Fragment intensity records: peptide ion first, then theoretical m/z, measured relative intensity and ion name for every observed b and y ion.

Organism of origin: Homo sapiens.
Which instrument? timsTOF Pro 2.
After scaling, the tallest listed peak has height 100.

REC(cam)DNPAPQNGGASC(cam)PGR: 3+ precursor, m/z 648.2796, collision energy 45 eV
561.209 61 b4
675.252 72 b5
704.314 73 y7
761.336 100 y8
772.304 65 b6
843.341 52 b7
875.379 97 y9
1003.437 26 y10
1100.490 61 y11

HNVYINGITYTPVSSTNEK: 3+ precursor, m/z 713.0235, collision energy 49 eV
252.109 55 b2
333.159 34 y6 2+
351.178 44 b3
390.198 47 y3
431.219 39 y8 2+
456.240 32 b8 2+
491.246 43 y4
506.764 60 b9 2+
514.241 100 b4
578.278 39 y5
627.325 62 b5
665.310 77 y6
687.346 11 b12 2+
741.368 25 b6
764.378 87 y7
798.389 54 b7
861.431 75 y8
911.473 50 b8
962.479 46 y9
1012.521 31 b9
1125.542 28 y10
1226.590 11 y11

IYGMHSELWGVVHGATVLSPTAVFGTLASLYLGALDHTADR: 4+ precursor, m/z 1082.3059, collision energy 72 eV
334.176 86 b3
361.183 64 y3
462.231 74 y4
599.290 65 y5
689.308 48 b6
714.317 56 y6
755.369 73 b13 2+
783.880 75 b14 2+
808.426 51 y15 2+
818.350 45 b7
819.398 45 b15 2+
827.401 51 y7
869.922 75 b16 2+
898.438 52 y8
919.456 75 b17 2+
931.434 18 b8
955.459 95 y9
975.998 76 b18 2+
1010.529 100 y19 2+
1019.514 47 b19 2+
1068.543 54 y10
1117.514 8 b9
1118.565 64 b21 2+
1145.097 42 y22 2+
1154.083 60 b22 2+
1174.535 56 b10
1203.617 36 b23 2+
1231.607 47 y11
1273.603 45 b11
1344.691 28 y12
1372.672 21 b12
1431.723 44 y13
1502.760 28 y14
1509.731 44 b13
1615.844 38 y15
1716.891 51 y16
1738.837 44 b16
1773.913 18 y17
1806.950 25 b35 2+
1837.905 48 b17

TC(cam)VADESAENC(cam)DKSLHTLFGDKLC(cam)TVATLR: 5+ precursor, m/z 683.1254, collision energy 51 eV
1061.614 71 y9
1118.486 100 b20 2+
1233.662 47 y11
1476.662 76 b26 2+

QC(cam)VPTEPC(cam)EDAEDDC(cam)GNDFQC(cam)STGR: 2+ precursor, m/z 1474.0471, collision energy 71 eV
580.251 100 y5
708.309 18 y6
715.308 44 b6
855.378 37 y7
970.405 20 y8
1084.448 20 y9
1141.469 37 y10
1216.461 32 b10
1287.498 21 b11
1301.500 8 y11
1416.527 70 y12
1416.541 51 b12
1531.554 33 y13
1731.633 40 y15

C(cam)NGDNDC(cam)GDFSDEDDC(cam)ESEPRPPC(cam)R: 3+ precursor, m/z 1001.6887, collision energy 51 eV
561.172 41 b5
644.282 70 y10 2+
676.199 40 b6
701.796 58 y11 2+
759.309 49 y12 2+
782.409 33 y6
823.830 76 y13 2+
881.344 77 y14 2+
893.251 29 b8
924.860 59 y15 2+
998.394 100 y16 2+
998.484 31 y8
1008.278 15 b9
1055.907 82 y17 2+
1084.418 83 y18 2+
1155.347 31 b10
1164.433 38 y19 2+
1221.947 31 y20 2+
1242.379 33 b11
1278.969 65 y21 2+
1334.958 25 b23 2+
1336.482 21 y22 2+
1357.406 33 b12
1364.993 43 y23 2+
1402.584 32 y11
1422.014 25 y24 2+
1646.653 33 y13